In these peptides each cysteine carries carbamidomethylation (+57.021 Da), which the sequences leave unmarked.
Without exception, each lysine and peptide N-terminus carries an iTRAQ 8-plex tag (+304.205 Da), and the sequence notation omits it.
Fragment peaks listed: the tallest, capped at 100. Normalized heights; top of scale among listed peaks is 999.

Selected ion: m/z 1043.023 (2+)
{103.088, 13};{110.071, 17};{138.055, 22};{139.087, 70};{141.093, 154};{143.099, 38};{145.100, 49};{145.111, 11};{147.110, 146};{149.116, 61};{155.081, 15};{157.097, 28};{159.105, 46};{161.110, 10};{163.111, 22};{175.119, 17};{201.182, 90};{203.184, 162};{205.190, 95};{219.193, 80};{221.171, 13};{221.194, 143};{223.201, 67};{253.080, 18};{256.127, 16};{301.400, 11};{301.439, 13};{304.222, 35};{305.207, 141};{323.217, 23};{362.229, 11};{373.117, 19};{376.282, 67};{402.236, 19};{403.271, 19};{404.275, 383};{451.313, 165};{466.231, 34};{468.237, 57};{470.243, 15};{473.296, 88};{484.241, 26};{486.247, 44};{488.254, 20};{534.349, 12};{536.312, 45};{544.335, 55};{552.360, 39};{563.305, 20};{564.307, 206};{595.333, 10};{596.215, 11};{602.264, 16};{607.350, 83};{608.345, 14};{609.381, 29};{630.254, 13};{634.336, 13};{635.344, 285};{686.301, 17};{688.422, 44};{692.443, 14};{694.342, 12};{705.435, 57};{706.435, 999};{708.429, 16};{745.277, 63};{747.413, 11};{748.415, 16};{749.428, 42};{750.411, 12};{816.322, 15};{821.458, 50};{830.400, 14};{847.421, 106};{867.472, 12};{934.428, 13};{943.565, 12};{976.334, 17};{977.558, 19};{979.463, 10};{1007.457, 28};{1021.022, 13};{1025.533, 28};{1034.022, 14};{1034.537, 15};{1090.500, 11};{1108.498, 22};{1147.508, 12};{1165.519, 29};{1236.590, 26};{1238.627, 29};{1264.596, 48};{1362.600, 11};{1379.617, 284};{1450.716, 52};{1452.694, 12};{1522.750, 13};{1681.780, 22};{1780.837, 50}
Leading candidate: VCAPDCTGVDPGTK (99%)
Modified residues: only the fixed ones; Theoretical neutral mass: 2084.0492 Da; Matched intensity: 56%; Bond coverage: 12 of 13; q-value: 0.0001; Organism: Penaeus vannamei; Precursor neutral mass: 2084.031 Da; Peptide ends: one end was not made by the enzyme
Peak labels: y1 (451.31), y2 (552.36), y3 (609.38), y4 (706.44), y5 (821.46), y7 (977.56), y9 (1238.63), y11 (1450.72), y13 (1681.78), b1 (404.28), b2 (564.31), b3 (635.34), b5 (847.42), b6 (1007.46), b7 (1108.50), b8 (1165.52), b9 (1264.60), b10 (1379.62), y2-H2O (534.35), y4-H2O (688.42), b7-H2O (1090.50), b8-H2O (1147.51), a1 (376.28), a2 (536.31), a3 (607.35), a6 (979.46), a9 (1236.59), precursor-H2O++ (1034.02), internal PG (155.08), internal GV (157.10), internal PGT (256.13), internal PDC (373.12), internal PDCTGV (630.25)

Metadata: Biological source: Penaeus vannamei. Hepatopancreas protein extraction, iTRAQ labelling of pooled subgroups (3 per group), LC-MS/MS on a Q Exactive HF. Sample conditions: material: hepatopancreas; treatment: white spot syndrome virus infection; time: 12 h post infection. Proteins were digested with trypsin. The measurements were made on Q Exactive HF.